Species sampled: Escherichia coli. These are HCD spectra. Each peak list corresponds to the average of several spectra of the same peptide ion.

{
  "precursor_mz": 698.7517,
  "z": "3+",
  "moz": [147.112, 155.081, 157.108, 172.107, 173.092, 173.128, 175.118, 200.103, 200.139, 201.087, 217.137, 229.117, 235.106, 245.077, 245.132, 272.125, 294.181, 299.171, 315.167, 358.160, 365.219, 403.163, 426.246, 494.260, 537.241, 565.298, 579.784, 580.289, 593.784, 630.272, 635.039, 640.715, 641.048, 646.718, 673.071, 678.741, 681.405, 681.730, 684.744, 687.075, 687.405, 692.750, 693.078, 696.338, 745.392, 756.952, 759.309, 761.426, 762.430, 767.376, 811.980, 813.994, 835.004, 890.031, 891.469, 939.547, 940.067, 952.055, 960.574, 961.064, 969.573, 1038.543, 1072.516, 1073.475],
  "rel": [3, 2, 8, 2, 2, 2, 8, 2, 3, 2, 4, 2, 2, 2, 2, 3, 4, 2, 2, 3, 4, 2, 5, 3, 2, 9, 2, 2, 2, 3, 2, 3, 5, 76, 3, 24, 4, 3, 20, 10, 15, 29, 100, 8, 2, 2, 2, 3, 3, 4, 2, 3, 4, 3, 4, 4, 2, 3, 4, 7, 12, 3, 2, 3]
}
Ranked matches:
- QAVAYRQISLLLRRPPGR, high, 90%
Modifications: none; Intensity explained: 38%; Backbone bonds with an ion: 5 of 17
Fragment assignments:
157.11 → y1-H2O
172.11 → a2
175.12 → y1
200.10 → b2
299.17 → b3
426.25 → y4
692.75 → prec-H2O³⁺
693.08 → prec-NH3³⁺
756.95 → b13²⁺
835.00 → b14²⁺
890.03 → y15-NH3²⁺
952.06 → b17-NH3²⁺
960.57 → b17²⁺
961.06 → b17²⁺ 13C